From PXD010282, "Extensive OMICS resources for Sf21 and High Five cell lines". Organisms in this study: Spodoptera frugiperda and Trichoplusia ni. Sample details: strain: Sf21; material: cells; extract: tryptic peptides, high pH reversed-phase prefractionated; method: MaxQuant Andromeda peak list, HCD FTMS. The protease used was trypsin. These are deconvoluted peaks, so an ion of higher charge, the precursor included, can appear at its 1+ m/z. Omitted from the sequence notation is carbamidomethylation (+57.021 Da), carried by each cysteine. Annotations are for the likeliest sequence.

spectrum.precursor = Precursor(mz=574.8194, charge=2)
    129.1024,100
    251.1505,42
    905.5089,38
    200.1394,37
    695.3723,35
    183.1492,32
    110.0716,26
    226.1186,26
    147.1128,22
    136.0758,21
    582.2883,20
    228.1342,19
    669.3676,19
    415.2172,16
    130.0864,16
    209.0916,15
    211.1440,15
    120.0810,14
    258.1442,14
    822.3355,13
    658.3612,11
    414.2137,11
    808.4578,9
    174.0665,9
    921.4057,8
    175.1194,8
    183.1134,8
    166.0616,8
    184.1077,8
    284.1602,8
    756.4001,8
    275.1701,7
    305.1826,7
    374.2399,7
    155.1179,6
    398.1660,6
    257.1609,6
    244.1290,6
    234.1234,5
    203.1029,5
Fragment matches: {"147.1128": "y1", "305.1826": "y3", "582.2883": "y6", "695.3723": "y7", "808.4578": "y8", "905.5089": "y9", "244.1290": "b2", "129.1024": "y1-H2O", "130.0864": "y1-NH3", "200.1394": "y2-H2O", "226.1186": "b2-H2O", "275.1701": "b5-H2O^2+", "228.1342": "int. LGG", "136.0758": "imm Y"}
Assignment: DKPILGGYSAK (prob. 0.99)
Mods: none
Elemental formula: C52H85N13O16
Precursor mass error: +0.5 ppm
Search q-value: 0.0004
Order taken from the database: D1-K2, G6-Y8, S9-A10